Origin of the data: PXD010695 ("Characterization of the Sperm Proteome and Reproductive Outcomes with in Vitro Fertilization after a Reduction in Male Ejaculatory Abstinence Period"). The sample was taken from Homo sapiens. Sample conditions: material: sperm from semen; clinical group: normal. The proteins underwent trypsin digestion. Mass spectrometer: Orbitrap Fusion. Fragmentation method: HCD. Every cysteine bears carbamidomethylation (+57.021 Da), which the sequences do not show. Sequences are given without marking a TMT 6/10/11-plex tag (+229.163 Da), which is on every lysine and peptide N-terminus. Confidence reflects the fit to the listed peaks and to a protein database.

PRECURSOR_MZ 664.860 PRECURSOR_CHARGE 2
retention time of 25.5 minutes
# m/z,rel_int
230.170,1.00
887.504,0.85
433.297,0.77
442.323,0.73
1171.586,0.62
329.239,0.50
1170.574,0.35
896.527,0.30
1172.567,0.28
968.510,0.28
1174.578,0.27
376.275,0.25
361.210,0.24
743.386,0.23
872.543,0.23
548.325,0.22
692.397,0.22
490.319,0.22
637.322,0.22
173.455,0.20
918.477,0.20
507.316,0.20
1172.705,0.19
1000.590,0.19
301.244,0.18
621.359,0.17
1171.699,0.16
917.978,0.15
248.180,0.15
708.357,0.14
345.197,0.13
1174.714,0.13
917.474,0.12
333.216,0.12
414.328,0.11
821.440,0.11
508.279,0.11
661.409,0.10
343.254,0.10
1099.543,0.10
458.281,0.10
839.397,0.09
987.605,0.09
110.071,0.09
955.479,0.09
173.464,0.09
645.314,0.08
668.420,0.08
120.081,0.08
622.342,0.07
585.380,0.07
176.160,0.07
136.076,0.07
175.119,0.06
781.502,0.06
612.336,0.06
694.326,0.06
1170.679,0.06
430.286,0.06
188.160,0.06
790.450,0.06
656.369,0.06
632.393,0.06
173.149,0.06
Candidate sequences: {"MFEAMGGK": "99%"}
Share of listed intensity explained: 32%; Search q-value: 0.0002; Order taken from the database: none
Peak annotations:
120.081 → imm F
230.170 → intact tag
333.216 → a1
361.210 → b1
376.275 → y1
433.297 → y2
490.319 → y3
508.279 → b2
621.359 → y4
637.322 → b3
692.397 → y5
708.357 → b4
821.440 → y6
839.397 → b5
968.510 → y7